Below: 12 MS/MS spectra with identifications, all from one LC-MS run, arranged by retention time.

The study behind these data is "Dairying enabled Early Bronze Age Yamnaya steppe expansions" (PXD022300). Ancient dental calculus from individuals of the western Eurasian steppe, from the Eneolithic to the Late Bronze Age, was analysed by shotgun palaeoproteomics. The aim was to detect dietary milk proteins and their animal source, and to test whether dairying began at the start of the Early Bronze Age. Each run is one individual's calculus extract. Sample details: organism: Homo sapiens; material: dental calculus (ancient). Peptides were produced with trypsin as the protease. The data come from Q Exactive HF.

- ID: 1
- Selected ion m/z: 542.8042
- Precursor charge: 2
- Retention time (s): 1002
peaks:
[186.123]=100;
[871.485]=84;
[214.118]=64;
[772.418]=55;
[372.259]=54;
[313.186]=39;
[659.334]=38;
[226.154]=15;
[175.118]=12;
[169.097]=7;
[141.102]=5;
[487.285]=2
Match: NVVIGDDPKK - 99%
Chemical formula: C47H81N13O16
Monoisotopic mass: 1083.5924 Da
Peak identities: 372.259 y3; 487.285 y4; 659.334 y6; 772.418 y7; 871.485 y8; 214.118 b2; 313.186 b3; 186.123 a2; 226.154 int. PK

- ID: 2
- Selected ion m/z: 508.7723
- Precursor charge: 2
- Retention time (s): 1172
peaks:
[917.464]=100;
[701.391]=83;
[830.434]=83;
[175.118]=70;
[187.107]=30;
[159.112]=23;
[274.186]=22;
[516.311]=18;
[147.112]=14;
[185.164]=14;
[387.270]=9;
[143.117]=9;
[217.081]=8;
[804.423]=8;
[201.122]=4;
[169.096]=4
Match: VSEGQELVR - 99%
Chemical formula: C42H73N13O16
Monoisotopic mass: 1015.5298 Da
Peak identities: 175.118 y1; 274.186 y2; 387.270 y3; 516.311 y4; 701.391 y6; 830.434 y7; 917.464 y8; 187.107 b2; 169.096 b2-H2O; 159.112 a2; 217.081 int. SE

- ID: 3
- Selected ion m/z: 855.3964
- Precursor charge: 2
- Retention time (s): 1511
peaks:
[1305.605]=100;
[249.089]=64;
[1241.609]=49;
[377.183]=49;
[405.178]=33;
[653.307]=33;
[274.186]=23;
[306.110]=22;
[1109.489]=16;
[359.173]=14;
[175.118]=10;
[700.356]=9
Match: M(+15.99)TGVPVSQM(+15.99)GASDIER - 90%
Chemical formula: C68H116N20O27S2
Monoisotopic mass: 1708.7760 Da
Peak identities: 175.118 y1; 1109.489 y10; 1305.605 y12; 653.307 y12++; 249.089 b2; 306.110 b3; 405.178 b4; 1241.609 y12-CH4SO; 377.183 a4

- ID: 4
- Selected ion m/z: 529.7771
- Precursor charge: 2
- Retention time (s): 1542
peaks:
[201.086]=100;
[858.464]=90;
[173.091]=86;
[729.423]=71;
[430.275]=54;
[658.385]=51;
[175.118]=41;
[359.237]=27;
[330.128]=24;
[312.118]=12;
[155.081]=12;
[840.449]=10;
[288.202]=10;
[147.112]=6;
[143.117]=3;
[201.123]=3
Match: AEEAEVAALR - 99%
Chemical formula: C44H75N13O17
Monoisotopic mass: 1057.5404 Da
Peak identities: 175.118 y1; 288.202 y2; 359.237 y3; 430.275 y4; 658.385 y6; 729.423 y7; 858.464 y8; 201.086 b2; 330.128 b3; 840.449 y8-H2O; 312.118 b3-H2O; 173.091 a2

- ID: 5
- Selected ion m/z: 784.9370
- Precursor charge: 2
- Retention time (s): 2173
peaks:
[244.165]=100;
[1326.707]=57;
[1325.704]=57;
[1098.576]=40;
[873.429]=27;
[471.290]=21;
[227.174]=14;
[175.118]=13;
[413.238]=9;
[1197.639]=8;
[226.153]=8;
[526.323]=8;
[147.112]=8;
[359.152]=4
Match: ILIGDRDVTDVQPK - 90%
Chemical formula: C68H117N19O23
Monoisotopic mass: 1567.8570 Da
Peak identities: 147.112 y1; 244.165 y2; 471.290 y4; 227.174 b2; 1098.576 b10; 1197.639 b11; 1325.704 b12; 226.153 y2-H2O; 1326.707 b12 iso1

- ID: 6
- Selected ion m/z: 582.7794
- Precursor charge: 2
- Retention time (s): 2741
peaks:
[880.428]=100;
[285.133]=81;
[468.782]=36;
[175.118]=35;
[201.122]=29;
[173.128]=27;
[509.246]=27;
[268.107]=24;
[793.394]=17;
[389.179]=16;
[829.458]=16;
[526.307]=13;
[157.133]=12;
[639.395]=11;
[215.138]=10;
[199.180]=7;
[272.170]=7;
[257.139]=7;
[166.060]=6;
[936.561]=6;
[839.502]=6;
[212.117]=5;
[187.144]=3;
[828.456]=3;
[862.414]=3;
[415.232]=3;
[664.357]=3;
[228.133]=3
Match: FHSEVFGWR - 90%
Chemical formula: C56H73N15O13
Monoisotopic mass: 1163.5512 Da
Peak identities: 175.118 y1; 664.357 y5; 793.394 y6; 880.428 y7; 509.246 y8++; 285.133 b2; 862.414 y7-H2O; 257.139 a2

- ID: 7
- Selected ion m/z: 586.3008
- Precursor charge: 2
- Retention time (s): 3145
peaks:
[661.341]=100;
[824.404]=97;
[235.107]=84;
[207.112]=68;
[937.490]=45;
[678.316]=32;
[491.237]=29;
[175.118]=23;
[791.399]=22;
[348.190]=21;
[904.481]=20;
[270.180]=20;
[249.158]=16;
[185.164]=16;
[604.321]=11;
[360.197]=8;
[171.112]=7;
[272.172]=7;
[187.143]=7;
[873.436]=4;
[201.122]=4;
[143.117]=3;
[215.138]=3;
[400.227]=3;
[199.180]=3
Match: AYLYGLMAGGR - 99%
Chemical formula: C53H82N14O14S
Monoisotopic mass: 1170.5856 Da
Peak identities: 175.118 y1; 360.197 y4; 491.237 y5; 604.321 y6; 661.341 y7; 824.404 y8; 937.490 y9; 235.107 b2; 348.190 b3; 207.112 a2; 143.117 int. GL-CO; 171.112 int. GL

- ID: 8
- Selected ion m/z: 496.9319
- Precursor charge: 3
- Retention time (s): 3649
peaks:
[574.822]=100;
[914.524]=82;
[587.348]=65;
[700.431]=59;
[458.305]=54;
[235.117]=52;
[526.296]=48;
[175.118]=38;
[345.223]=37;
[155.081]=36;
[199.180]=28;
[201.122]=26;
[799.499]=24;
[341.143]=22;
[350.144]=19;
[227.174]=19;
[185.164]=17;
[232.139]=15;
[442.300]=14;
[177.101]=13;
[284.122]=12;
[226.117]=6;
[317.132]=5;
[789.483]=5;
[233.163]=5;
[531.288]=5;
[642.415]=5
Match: GPADPHDVLEILGR - 99%
Chemical formula: C65H105N19O21
Monoisotopic mass: 1487.7732 Da
Peak identities: 175.118 y1; 232.139 y2; 345.223 y3; 458.305 y4; 587.348 y5; 700.431 y6; 799.499 y7; 914.524 y8; 526.296 y9++; 574.822 y10++; 155.081 b2; 226.117 b3; 341.143 b4; 199.180 int. IL-CO; 227.174 int. IL; 235.117 int. PH; 284.122 int. PAD; 350.144 int. DPH

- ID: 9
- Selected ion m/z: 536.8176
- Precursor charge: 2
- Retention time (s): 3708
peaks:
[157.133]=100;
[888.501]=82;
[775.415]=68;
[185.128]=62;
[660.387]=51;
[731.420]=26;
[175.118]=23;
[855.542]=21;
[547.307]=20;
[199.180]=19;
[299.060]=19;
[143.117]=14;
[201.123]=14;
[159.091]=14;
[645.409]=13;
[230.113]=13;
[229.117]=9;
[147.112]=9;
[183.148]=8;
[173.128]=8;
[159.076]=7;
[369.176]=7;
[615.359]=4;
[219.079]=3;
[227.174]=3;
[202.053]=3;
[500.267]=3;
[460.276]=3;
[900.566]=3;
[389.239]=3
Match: ALLDLSALEK - 99%
Chemical formula: C48H85N11O16
Monoisotopic mass: 1071.6176 Da
Peak identities: 147.112 y1; 389.239 y3; 460.276 y4; 547.307 y5; 660.387 y6; 775.415 y7; 888.501 y8; 185.128 b2; 157.133 a2; 159.076 int. SA; 173.128 int. LS-CO; 199.180 int. LL-CO; 201.123 int. LS; 227.174 int. LL; 229.117 int. LD

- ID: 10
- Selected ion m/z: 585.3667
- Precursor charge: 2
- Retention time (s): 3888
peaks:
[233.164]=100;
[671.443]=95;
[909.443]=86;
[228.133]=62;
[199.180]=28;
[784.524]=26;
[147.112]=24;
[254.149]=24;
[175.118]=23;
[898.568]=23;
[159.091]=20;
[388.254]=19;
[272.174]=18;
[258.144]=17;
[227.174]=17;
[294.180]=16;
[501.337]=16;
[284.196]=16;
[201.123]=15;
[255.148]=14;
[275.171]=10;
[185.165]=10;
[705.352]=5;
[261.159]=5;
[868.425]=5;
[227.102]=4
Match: GTLNLGLLLQK - 99%
Chemical formula: C53H96N14O15
Monoisotopic mass: 1168.7180 Da
Peak identities: 147.112 y1; 275.171 y2; 388.254 y3; 501.337 y4; 671.443 y6; 784.524 y7; 898.568 y8; 258.144 y2-NH3; 254.149 b3-H2O; 284.196 int. LGL

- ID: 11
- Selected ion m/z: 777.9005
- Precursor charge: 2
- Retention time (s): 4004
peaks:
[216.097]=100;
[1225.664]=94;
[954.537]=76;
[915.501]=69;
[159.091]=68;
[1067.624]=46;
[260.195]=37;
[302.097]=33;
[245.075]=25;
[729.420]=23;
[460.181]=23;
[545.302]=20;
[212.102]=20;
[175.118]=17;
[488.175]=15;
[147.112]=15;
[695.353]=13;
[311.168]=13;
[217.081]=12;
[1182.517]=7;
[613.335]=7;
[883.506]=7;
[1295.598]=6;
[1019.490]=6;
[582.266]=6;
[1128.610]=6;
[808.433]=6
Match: DEGWLAEHMLILK - 99%
Chemical formula: C71H111N17O20S
Monoisotopic mass: 1553.7912 Da
Peak identities: 147.112 y1; 260.195 y2; 883.506 y7; 954.537 y8; 1067.624 y9; 245.075 b2; 302.097 b3; 488.175 b4; 1182.517 b10; 1295.598 b11; 217.081 a2; 460.181 a4; 159.091 imm(W)

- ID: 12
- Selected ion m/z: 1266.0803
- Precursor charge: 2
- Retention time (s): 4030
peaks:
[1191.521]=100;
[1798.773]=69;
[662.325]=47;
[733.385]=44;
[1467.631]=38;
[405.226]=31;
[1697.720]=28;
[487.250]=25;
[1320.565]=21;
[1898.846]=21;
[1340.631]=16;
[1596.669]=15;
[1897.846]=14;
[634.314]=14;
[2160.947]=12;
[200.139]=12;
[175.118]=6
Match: TAAKDFVTTEFEPMWDAADVMR - 99%
Chemical formula: C112H167N27O36S2
Monoisotopic mass: 2530.1508 Da
Peak identities: 175.118 y1; 405.226 y3; 662.325 y6; 1191.521 y10; 1320.565 y11; 1467.631 y12; 1596.669 y13; 1697.720 y14; 1798.773 y15; 1897.846 y16; 487.250 b5; 634.314 b6; 733.385 b7; 1340.631 b12; 200.139 int. AK; 1898.846 y16 iso1